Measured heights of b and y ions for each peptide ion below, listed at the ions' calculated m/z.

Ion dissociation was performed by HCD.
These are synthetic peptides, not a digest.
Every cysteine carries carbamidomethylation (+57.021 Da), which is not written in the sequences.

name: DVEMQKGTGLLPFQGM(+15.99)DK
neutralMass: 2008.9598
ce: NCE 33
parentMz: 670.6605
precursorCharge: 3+
mz_array: [1222.614, 1172.598, 1059.514, 951.460, 946.430, 898.440, 889.408, 838.376, 833.918, 741.324, 704.369, 603.244, 594.255, 530.261, 476.234, 475.186, 473.719, 466.197, 419.692, 344.145, 262.140, 215.103, 147.113]
intensity_array: [2, 3, 16, 6, 24, 3, 5, 100, 3, 28, 2, 5, 22, 12, 4, 7, 3, 22, 48, 21, 4, 22, 15]
label: ["y11", "b11", "b10", "y8", "b9", "y16^2", "b8", "y7", "y15^2", "y6", "y13^2", "b5", "y5", "b10^2", "y8^2", "b4", "b9^2", "y4", "y7^2", "b3", "y2", "b2", "y1"]

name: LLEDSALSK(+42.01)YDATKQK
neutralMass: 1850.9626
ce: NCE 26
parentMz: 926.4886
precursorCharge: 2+
mz_array: [1625.802, 1496.759, 1381.732, 1294.700, 1277.626, 1223.663, 1110.579, 1023.547, 869.947, 853.441, 829.430, 813.404, 748.883, 742.398, 691.370, 690.378, 629.314, 575.351, 504.314, 471.245, 403.266, 356.218, 275.171, 227.175, 147.113]
intensity_array: [17, 18, 18, 26, 7, 59, 100, 28, 27, 42, 4, 71, 33, 8, 33, 21, 28, 31, 9, 13, 19, 6, 9, 28, 4]
label: ["y14", "y13", "y12", "y11", "b11", "y10", "y9", "y8", "y15^2", "y7", "b8", "y14^2", "y13^2", "b7", "y12^2", "y6", "b6", "y5", "y4", "b4", "y3", "b3", "y2", "b2", "y1"]

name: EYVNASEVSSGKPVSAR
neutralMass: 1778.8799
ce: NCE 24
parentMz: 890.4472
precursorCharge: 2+
mz_array: [1605.776, 1487.781, 1447.706, 1388.713, 1274.670, 1251.585, 1203.633, 1116.601, 987.558, 979.437, 892.405, 888.490, 825.926, 801.458, 793.336, 744.394, 714.426, 694.860, 664.294, 657.404, 637.839, 602.320, 577.262, 529.309, 506.225, 392.182, 333.188, 293.113, 246.156, 175.119]
intensity_array: [3, 3, 3, 29, 25, 14, 67, 29, 48, 3, 19, 85, 15, 27, 19, 53, 20, 56, 4, 9, 14, 7, 16, 100, 8, 7, 17, 26, 2, 9]
label: ["b16", "y15", "b14", "y14", "y13", "b12", "y12", "y11", "y10", "b9", "b8", "y9", "y16^2", "y8", "b7", "y15^2", "y7", "y14^2", "b6", "y6", "y13^2", "y12^2", "b5", "y5", "b4", "b3", "y3", "b2", "y2", "y1"]

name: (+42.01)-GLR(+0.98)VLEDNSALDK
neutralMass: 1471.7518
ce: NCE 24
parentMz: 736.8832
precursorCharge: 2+
mz_array: [1103.558, 1004.490, 891.405, 762.363, 687.367, 647.336, 630.825, 582.361, 533.293, 502.748, 469.277, 446.261, 375.224, 370.208, 262.140, 213.123, 147.113]
intensity_array: [58, 100, 55, 30, 3, 4, 9, 10, 3, 3, 51, 4, 9, 53, 17, 28, 8]
label: ["y10", "y9", "y8", "y7", "y12^2", "y6", "y11^2", "b5", "y5", "y9^2", "b4", "y4", "y3", "b3", "y2", "b2", "y1"]

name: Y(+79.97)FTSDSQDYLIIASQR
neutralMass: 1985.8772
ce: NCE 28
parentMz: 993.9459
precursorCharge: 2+
mz_array: [1596.786, 1495.739, 1413.561, 1408.707, 1300.477, 1293.680, 1206.648, 1187.393, 1078.589, 1024.330, 963.562, 909.303, 800.499, 798.897, 694.212, 687.415, 574.331, 492.153, 461.247, 391.105, 390.210, 303.178, 175.119]
intensity_array: [8, 33, 7, 30, 9, 35, 19, 6, 38, 6, 27, 2, 36, 2, 5, 58, 100, 27, 99, 24, 40, 7, 10]
label: ["y14", "y13", "b11", "y12", "b10", "y11", "y10", "b9", "y9", "b8", "y8", "b7", "y7", "y14^2", "b5", "y6", "y5", "b3", "y4", "b2", "y3", "y2", "y1"]

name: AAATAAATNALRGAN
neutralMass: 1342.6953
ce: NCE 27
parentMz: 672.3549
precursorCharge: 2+
mz_array: [1211.649, 1201.628, 1140.612, 1130.591, 1083.591, 1029.544, 958.506, 927.489, 887.469, 816.432, 814.405, 743.368, 715.385, 629.325, 606.328, 601.342, 570.810, 565.799, 542.299, 530.305, 528.278, 515.275, 479.757, 457.241, 444.238, 417.220, 386.203, 315.166, 261.119, 214.119, 204.098, 143.081, 133.061]
intensity_array: [6, 4, 4, 14, 20, 48, 100, 4, 95, 83, 7, 2, 42, 5, 5, 23, 26, 7, 8, 24, 19, 2, 3, 45, 1, 32, 58, 61, 15, 35, 5, 25, 33]
label: ["b14", "y13", "b13", "y12", "b12", "y11", "y10", "b11", "y9", "y8", "b10", "b9", "y7", "b8", "b14^2", "y6", "b13^2", "y12^2", "b12^2", "y5", "b7", "y11^2", "y10^2", "b6", "y9^2", "y4", "b5", "b4", "y3", "b3", "y2", "b2", "y1"]

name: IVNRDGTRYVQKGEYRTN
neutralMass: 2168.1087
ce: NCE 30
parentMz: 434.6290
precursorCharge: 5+
mz_array: [867.432, 739.337, 682.315, 629.315, 562.945, 553.273, 524.602, 434.220, 419.879, 390.210, 370.172, 234.108, 213.160, 133.061]
intensity_array: [12, 100, 33, 4, 4, 79, 46, 21, 8, 12, 8, 4, 8, 8]
label: ["y7", "y6", "y5", "y10^2", "y14^3", "y4", "y13^3", "y7^2", "y10^3", "y3", "y6^2", "y2", "b2", "y1"]

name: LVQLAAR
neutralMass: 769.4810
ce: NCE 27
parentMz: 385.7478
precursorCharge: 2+
mz_array: [657.404, 558.336, 430.277, 341.218, 329.206, 317.193, 279.672, 246.156, 213.160, 175.119]
intensity_array: [13, 100, 34, 5, 3, 17, 1, 5, 15, 7]
label: ["y6", "y5", "y4", "b3", "y6^2", "y3", "y5^2", "y2", "b2", "y1"]

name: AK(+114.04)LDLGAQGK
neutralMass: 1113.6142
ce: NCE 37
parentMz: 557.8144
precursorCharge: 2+
mz_array: [801.446, 783.436, 712.399, 688.362, 573.336, 522.296, 460.251, 427.266, 403.230, 332.193, 314.182, 204.134, 147.113]
intensity_array: [100, 9, 5, 65, 53, 6, 42, 11, 17, 27, 35, 35, 10]
label: ["y8", "b7", "b6", "y7", "y6", "y9^2", "y5", "b3", "y4", "y3", "b2", "y2", "y1"]

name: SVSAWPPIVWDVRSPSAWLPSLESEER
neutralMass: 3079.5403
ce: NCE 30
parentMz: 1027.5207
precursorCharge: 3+
mz_array: [1500.733, 1447.727, 1368.693, 1275.653, 1245.611, 1227.127, 1178.600, 1122.058, 1072.524, 1059.532, 979.484, 946.448, 921.971, 849.395, 747.399, 628.309, 531.256, 520.236, 473.727, 345.177, 304.162, 274.140, 187.108, 175.119]
intensity_array: [1, 4, 7, 100, 2, 18, 2, 5, 5, 2, 3, 15, 22, 2, 1, 2, 7, 3, 3, 9, 4, 5, 10, 4]
label: ["y13", "y25^2", "y23^2", "y22^2", "y10", "y21^2", "y20^2", "y19^2", "y18^2", "y9", "y17^2", "y8", "y16^2", "y7", "b13^2", "b6", "b5", "y4", "y8^2", "b4", "y2", "b3", "b2", "y1"]